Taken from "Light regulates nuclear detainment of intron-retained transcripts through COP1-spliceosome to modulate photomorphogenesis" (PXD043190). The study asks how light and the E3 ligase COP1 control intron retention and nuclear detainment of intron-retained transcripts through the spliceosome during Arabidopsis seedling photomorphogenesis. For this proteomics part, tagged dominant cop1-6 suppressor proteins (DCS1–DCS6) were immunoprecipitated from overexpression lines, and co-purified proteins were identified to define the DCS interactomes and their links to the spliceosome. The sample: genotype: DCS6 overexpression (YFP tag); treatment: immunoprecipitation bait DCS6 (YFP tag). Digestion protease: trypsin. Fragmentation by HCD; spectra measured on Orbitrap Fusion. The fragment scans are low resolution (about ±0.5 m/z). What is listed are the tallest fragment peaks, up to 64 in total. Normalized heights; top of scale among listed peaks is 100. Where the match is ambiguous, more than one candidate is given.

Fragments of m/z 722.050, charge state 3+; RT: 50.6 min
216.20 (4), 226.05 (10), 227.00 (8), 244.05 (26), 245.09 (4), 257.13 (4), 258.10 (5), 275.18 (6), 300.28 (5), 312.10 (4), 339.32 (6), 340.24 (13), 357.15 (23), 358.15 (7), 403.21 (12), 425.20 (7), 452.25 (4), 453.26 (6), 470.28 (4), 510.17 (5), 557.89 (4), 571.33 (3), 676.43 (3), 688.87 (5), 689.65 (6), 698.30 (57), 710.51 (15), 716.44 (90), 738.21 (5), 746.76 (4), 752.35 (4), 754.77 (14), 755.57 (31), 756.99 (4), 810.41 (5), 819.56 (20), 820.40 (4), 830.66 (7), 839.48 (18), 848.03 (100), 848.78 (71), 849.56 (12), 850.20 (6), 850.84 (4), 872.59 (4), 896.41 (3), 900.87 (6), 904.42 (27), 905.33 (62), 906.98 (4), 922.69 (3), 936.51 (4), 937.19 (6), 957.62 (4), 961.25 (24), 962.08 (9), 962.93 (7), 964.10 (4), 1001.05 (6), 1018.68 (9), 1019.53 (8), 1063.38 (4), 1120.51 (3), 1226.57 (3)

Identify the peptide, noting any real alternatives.
QDLLGENPAIRPINTEGAQK (confidence 0.99)

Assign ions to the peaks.
mz,ion
275.18,y2
403.21,y4
957.62,y9
1226.57,y11
698.30,y13²⁺
754.77,y14²⁺
819.56,y15²⁺
848.03,y16²⁺
904.42,y17²⁺
961.25,y18²⁺
1018.68,y19²⁺
244.05,b2
357.15,b3
470.28,b4
257.13,y2-H2O
226.05,b2-H2O
340.24,b3-NH3
452.25,b4-H2O
453.26,b4-NH3
752.35,b7-H2O
216.20,a2
716.44,prec-H2O³⁺
358.15,b3 iso1

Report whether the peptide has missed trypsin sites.
No site was missed.

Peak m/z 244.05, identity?
m/z 244.05 is identified as b2, representing the first 2 residues (QD), charge 1+.

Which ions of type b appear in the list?
b2, b3 and b4.